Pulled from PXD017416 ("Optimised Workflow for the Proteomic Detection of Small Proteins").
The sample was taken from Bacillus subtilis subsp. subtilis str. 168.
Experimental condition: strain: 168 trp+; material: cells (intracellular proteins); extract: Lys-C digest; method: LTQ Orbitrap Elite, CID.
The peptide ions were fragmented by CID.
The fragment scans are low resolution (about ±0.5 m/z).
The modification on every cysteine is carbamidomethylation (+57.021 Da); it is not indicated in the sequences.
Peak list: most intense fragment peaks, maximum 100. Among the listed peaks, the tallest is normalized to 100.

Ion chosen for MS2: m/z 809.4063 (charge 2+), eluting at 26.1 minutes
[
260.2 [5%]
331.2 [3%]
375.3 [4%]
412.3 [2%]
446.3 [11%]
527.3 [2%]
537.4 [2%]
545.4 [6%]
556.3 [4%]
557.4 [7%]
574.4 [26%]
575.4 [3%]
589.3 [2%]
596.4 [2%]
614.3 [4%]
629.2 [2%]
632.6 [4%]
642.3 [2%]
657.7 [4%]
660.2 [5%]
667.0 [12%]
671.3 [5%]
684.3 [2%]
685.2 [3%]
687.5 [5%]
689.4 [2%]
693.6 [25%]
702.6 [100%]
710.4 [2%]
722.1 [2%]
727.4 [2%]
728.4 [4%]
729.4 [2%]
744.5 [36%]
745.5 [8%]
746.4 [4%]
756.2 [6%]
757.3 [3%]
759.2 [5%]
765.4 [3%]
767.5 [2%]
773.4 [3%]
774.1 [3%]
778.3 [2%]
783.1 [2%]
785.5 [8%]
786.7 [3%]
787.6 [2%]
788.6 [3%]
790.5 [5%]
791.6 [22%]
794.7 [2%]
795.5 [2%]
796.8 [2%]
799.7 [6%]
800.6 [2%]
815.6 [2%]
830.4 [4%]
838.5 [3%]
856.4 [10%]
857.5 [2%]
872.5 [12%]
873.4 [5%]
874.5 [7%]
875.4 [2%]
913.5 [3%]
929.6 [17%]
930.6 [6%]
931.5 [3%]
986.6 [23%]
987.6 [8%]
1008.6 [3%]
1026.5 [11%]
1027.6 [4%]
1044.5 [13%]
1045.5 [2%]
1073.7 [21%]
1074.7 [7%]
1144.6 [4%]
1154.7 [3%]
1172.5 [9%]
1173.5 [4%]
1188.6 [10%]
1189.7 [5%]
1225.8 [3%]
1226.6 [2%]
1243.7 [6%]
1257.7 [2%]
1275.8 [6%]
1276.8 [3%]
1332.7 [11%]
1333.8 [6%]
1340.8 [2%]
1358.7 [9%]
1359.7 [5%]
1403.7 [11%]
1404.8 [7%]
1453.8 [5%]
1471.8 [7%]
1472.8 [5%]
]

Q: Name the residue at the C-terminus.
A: Residue: lysine (K).

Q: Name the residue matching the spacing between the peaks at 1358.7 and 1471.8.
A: The gap comes to 113.1. The residue that fits is leucine or isoleucine (L/I), residue mass 113.1.

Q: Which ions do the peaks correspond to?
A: 702.6 y(16)++ | 744.5 y(7) | 574.4 y(5) | 693.6 y(16)-H2O++ | 986.6 y(11) | 1073.7 y(12) | 929.6 y(10) | 1044.5 b(13) | 872.5 y(9) | 667.0 y(15)++ | 1403.7 y(16) | 1332.7 y(15) | 446.3 y(4) | 1026.5 b(13)-H2O | 1188.6 y(13) | 856.4 b(11)-H2O | 1358.7 b(16) | 1172.5 b(14) | 987.6 y(11) M+1 | 745.5 y(7) M+1 | 785.5 b(10)-H2O | 1074.7 y(12) M+1 | 1471.8 b(17) | 557.4 y(5)-NH3 | 874.5 b(11) | 1404.8 y(16) M+1 | 1243.7 b(15) | 930.6 y(10) M+1 | 1275.8 y(14) | 1333.8 y(15) M+1 | 545.4 b(6) | 1359.7 b(16) M+1 | 260.2 y(2) | 1189.7 y(13) M+1 | 1472.8 b(17) M+1 | 1453.8 b(17)-H2O | 873.4 y(9) M+1 | 671.3 b(8)-H2O | 687.5 y(6) | 375.3 y(3) | 1027.6 b(13)-H2O M+1 | 614.3 b(7)-H2O | 728.4 b(9)-H2O | 556.3 y(5)-H2O | 1173.5 b(14) M+1 | 575.4 y(5) M+1 | 931.5 b(12) | 1276.8 y(14) M+1 | 913.5 b(12)-H2O | 875.4 b(11) M+1 | 1340.8 b(16)-H2O | 857.5 b(11)-H2O M+1 | 689.4 b(8) | 1045.5 b(13) M+1 | 527.3 b(6)-H2O | 412.3 b(5)-H2O | 1257.7 y(14)-H2O | 815.6 y(8)

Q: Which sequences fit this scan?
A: TIAGSDSGGGAGIQADIK
Est. probability: 0.99
Next best: none found

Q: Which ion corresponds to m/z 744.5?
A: m/z 744.5 is labelled y(7), which refers to the last 7 residues (GIQADIK), charge 1+.

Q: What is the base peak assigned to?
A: Ion: y(16)++. m/z: 702.6. Corresponds to the last 16 residues (AGSDSGGGAGIQADIK), charge 2+.